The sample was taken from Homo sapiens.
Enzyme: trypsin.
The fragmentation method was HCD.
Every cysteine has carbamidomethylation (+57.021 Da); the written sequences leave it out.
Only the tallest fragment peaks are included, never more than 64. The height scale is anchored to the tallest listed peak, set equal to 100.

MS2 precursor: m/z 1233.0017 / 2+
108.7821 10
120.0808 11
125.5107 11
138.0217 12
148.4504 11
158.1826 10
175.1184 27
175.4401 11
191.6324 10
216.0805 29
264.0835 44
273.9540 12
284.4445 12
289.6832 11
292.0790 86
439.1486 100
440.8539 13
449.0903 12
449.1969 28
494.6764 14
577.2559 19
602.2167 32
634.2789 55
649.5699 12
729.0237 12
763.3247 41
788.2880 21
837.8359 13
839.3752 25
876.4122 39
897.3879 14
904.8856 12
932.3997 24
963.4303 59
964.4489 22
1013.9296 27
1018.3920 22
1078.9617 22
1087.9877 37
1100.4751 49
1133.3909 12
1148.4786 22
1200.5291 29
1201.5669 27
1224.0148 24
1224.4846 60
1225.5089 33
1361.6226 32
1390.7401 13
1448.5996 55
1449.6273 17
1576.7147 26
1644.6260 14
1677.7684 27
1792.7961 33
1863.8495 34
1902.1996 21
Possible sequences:
1. CMFYADTQSCTHSLQ(deam)GQNCR, 90%
PTMs: deamidation on Q15 | Calculated mass: 2463.9664 Da | Mass error: +9.1 ppm | Backbone bonds with an ion: 14 of 19 | Source protein: Thyroglobulin (TG, P01266) | Protein positions: 2154-2173 | Taxon: Homo sapiens | Neutral mass: 2463.989 Da | Order taken from the database: C1-M2, A5-D6, T7-Q8, S9-C10, N18-C19
Peak identities: 439.1486 is b3, 292.0790 is b2, 1224.4846 is prec-NH3++, 963.4303 is y8, 634.2789 is y5, 1448.5996 is y12, 1100.4751 is y9, 264.0835 is a2, 763.3247 is y6, 876.4122 is y7, 602.2167 is b4, 449.1969 is y3, 175.1184 is y1, 1201.5669 is y10, 1013.9296 is y17++, 839.3752 is y14++, 932.3997 is y16++, 1224.0148 is prec-H2O++, 1078.9617 is y18-NH3++, 788.2880 is b6, 577.2559 is y4, 120.0808 is Imm-F